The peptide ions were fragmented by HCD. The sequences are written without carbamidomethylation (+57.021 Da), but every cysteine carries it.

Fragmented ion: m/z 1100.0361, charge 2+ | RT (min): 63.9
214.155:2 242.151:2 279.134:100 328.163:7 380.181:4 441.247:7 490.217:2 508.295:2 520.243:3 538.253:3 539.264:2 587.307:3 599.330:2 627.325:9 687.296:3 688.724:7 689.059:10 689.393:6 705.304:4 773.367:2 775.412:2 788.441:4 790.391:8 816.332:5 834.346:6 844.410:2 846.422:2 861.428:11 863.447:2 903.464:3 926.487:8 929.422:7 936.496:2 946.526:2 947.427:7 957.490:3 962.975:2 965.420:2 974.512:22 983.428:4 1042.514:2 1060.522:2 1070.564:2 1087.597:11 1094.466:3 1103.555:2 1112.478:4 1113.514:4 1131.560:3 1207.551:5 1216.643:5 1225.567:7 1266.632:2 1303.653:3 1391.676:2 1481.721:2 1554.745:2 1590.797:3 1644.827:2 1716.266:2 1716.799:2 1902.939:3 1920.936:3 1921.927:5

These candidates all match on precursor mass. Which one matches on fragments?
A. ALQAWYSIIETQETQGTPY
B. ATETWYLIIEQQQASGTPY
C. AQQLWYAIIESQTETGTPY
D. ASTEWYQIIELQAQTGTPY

C, AQQLWYAIIESQTETGTPY. Matched b and y fragment ions: 3 for A, 3 for B, 15 for C and 4 for D.

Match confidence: 99%
Ion assignments: y2 +PY (279.134), y3 +T (380.181), y5 +TG (538.253), y9 (983.428), y10 +E (1112.478), y11 +I (1225.567), b3 +AQQ (328.163), b4 +L (441.247), b5 +W (627.325), b6 +Y (790.391), b7 +A (861.428), b8 +I (974.512), b9 +I (1087.597), b10 +E (1216.643), b17 (1920.936), y5-18 (520.243), y9-18 (965.420), y10-18 (1094.466), y11-18 (1207.551), y13-18 (1391.676), y14-18 (1554.745), b6-17 (773.367), b8-17 (957.490), b9-17 (1070.564), b17-18 (1902.939), a5 (599.330), internal QL-28 (214.155), internal QL (242.151), b17 isotope (1921.927)